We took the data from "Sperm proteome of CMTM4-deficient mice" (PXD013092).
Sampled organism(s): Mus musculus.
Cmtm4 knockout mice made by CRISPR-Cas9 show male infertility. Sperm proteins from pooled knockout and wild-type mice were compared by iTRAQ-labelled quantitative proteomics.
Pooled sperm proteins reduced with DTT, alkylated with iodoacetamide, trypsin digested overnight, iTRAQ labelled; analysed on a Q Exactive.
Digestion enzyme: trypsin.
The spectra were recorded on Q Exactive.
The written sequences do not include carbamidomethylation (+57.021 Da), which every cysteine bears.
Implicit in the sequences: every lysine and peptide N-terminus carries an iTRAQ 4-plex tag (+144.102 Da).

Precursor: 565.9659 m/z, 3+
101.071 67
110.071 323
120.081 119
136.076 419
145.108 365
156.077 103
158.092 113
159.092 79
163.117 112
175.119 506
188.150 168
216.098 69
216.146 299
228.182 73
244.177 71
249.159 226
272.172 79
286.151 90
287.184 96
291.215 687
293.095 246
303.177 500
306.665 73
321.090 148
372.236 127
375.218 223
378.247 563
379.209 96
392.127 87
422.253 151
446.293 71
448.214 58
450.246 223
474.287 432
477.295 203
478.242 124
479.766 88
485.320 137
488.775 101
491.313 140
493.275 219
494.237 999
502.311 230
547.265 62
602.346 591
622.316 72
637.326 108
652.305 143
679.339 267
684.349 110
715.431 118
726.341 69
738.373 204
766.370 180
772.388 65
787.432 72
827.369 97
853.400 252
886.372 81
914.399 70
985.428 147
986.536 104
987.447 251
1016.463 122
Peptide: VMVQINTSGEDSK (99%)
Mods: only the fixed ones; Elemental formula: C65[13C]6H122N18[15N]2O25S; Calculated monoisotopic mass: 1694.8753 Da; Share of listed intensity explained: 31%; Bonds covered: 11 of 12; Protein match: Pyridoxal phosphate homeostasis protein (Plpbp, Q9Z2Y8); Location: 141-153; Organism: Mus musculus; Measured neutral mass: 1694.876 Da; Order not fixed by the main ion series: N6-T7
Fragment annotation: 101.071: immonium Q | 145.108: intact tag | 244.177: b1 | 291.215: y1 | 375.218: b2 | 378.247: y2 | 446.293: a3 | 474.287: b3 | 493.275: y3 | 602.346: b4 | 622.316: y4 | 679.339: y5 | 715.431: b5 | 766.370: y6